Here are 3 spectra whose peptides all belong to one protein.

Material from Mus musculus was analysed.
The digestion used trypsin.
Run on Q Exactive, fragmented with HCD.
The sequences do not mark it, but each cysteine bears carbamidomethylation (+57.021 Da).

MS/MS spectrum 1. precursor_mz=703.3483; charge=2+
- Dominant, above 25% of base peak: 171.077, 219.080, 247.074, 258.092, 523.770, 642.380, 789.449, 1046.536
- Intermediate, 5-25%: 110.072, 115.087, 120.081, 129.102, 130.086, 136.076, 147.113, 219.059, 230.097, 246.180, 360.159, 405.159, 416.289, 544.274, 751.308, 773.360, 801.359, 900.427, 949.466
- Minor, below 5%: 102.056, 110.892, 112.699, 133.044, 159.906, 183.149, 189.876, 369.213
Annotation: imm E 102.056, imm F 120.081, y1-H2O 129.102, y1-NH3 130.086, imm C(cam) 133.044, y1 147.113, a2 219.080, PC-CO internal 230.097, y2 246.180, b2 247.074, PC internal 258.092, b3 360.159, PCF internal 405.159, y4 416.289, y9²⁺ 523.770, y6 642.380, y7 789.449, y8 949.466, y9 1046.536
Proposed peptides: {"DMLPCFPEGLVK": "very strong, 99%"}

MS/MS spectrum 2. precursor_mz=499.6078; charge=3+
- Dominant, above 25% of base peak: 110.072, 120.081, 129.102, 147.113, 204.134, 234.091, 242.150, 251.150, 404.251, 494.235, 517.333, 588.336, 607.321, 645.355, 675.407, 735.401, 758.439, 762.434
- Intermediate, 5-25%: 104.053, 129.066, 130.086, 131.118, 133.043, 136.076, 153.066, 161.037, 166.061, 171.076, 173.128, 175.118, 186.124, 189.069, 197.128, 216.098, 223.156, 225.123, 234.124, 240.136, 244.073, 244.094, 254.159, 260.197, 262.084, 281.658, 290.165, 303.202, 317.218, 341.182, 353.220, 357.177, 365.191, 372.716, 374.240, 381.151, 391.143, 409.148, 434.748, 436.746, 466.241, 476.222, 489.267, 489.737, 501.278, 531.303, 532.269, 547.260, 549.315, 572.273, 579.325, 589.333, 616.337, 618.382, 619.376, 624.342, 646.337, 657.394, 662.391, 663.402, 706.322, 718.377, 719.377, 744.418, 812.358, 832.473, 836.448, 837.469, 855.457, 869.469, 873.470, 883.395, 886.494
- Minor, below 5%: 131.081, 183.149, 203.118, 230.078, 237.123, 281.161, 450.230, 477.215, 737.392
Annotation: imm H 110.072, y1-H2O 129.102, y1-NH3 130.086, y1 147.113, y2-H2O 186.124, y2 204.134, a2 223.156, b2 251.150, y3 317.218, NEL internal 357.177, b3 365.191, y8-H2O²⁺ 372.716, HNE internal 381.151, y4 404.251, y9-H2O²⁺ 436.746, a4 466.241, b4-H2O 476.222, b4 494.235, y5 517.333, a5 579.325, b5 607.321, y6 618.382, y7-H2O 657.394, y7 675.407, y8-H2O 744.418, y8 762.434, y9-NH3 873.470
Proposed peptides: {"LHNELQSGTLSLGK": "very strong, 99%"}

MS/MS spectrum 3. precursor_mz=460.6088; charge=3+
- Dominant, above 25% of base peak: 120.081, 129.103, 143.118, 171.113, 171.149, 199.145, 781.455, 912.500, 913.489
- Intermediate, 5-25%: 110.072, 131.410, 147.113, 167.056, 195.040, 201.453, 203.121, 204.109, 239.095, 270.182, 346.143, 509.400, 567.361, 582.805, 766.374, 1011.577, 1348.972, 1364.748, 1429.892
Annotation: imm H 110.072, y1-H2O 129.103, a2 143.118, y1 147.113, b2 171.113, VV-CO internal 171.149, VV internal 199.145, b3 270.182, VMD internal 346.143, y5 567.361, y7 781.455, y8 912.500, y9 1011.577
Proposed peptides: {"VAVVVMDVVHLAK": "very strong, 99%"}

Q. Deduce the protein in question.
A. RRP12-like protein (Rrp12, Q6P5B0).

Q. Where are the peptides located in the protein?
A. LHNELQSGTLSLGK (58-71), DMLPCFPEGLVK (314-325), VAVVVMDVVHLAK (969-981).

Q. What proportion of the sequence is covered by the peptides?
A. The sequence coverage is 39 of 1295 residues, equal to 3%.